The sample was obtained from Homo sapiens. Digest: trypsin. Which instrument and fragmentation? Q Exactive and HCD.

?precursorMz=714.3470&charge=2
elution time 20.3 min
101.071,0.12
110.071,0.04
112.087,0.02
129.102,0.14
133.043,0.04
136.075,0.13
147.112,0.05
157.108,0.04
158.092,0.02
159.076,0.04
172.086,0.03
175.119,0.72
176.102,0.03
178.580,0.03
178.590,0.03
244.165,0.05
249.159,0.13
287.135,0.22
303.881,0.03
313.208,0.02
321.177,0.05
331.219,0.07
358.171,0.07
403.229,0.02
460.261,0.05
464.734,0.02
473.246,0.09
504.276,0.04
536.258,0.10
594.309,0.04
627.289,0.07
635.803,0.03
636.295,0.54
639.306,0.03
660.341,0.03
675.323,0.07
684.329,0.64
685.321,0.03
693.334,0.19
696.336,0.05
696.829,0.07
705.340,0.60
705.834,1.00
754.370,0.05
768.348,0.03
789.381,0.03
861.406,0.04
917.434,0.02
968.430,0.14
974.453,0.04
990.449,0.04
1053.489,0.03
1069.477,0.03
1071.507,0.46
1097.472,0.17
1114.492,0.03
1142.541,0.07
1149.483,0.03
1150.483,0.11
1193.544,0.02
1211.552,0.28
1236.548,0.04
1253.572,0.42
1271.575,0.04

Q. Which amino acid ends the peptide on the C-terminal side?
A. That is arginine (R).

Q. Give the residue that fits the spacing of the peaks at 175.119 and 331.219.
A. That is a gap of 156.100, so it matches arginine (R) (residue mass 156.101).

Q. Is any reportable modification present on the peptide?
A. Yes. Modification list: cyclisation to pyroglutamate on the N-terminus.

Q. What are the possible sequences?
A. [Gln->pyro-Glu]-QELEREAEERR
Chance of being right: 99%

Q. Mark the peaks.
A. 101.071 immonium Q, 112.087 immonium R-NH3, 157.108 y(1)-H2O, 158.092 y(1)-NH3, 175.119 y(1), 313.208 y(2)-H2O, 331.219 y(2), 460.261 y(3), 464.734 y(7)-NH3 2+, 473.246 y(7) 2+, 594.309 y(9) 2+, 627.289 b(10) 2+, 639.306 b(5), 660.341 y(5), 705.340 parent-H2O 2+, 705.834 parent-NH3 2+, 768.348 b(6), 789.381 y(6), 968.430 b(8), 1069.477 a(9), 1097.472 b(9), 1236.548 b(10)-NH3, 1253.572 b(10)
Probable co-eluting peptide: TGQAPGYSYTAANK, charge 2, m/z 714.84; its peaks: 147.112 y(1), 159.076 b(2), 287.135 b(3), 358.171 b(4), 403.229 y(4), 504.276 y(5), 754.370 y(7), 917.434 y(8), 974.453 y(9), 1071.507 y(10), 1142.541 y(11)